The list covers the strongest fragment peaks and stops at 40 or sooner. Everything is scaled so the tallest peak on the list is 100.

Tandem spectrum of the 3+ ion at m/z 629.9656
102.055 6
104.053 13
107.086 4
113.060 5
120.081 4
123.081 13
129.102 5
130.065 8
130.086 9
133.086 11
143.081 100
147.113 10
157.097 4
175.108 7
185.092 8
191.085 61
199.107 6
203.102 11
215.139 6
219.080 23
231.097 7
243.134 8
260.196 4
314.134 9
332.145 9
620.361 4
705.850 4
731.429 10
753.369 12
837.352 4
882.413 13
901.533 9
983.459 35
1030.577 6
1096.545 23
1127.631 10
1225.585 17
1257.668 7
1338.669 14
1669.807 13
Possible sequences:
  SMTTELEITEGMRFDK (99%)
Mods: none
Chemical formula: C79H130N20O29S2
Cleavages seen: 8 of 15
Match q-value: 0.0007
Precursor neutral mass: 1886.875 Da
Order not fixed by the main ion series: S1-M2, T3-E5, G11-D15
Fragment annotation: 102.055 imm(E); 104.053 imm(M); 120.081 imm(F); 129.102 y1-H2O; 130.086 y1-NH3; 147.113 y1; 175.108 int. TT-CO; 185.092 int. TT-H2O; 191.085 a2; 203.102 int. TT; 215.139 int. IT; 219.080 b2; 231.097 int. TE; 243.134 int. EL; 314.134 int. TTE-H2O; 332.145 int. TTE; 753.369 y6; 882.413 y7; 983.459 y8; 1096.545 y9; 1225.585 y10; 1338.669 y11; 1669.807 y14

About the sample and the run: Origin (species): Synechocystis sp. PCC 6803. The study combined ribosome profiling and deep proteomics to identify nested genes in the cyanobacterium Synechocystis sp. PCC 6803. FLAG-tagged proteins, including nested-gene products and their host-gene products, with sfGFP-FLAG as control, were expressed from a rhamnose-inducible plasmid and subjected to anti-FLAG co-immunoprecipitation in triplicate. The protease used was trypsin. Data were collected on Q Exactive HF. The peak lists were processed by MaxQuant, which moves fragments of known charge to their 1+ m/z.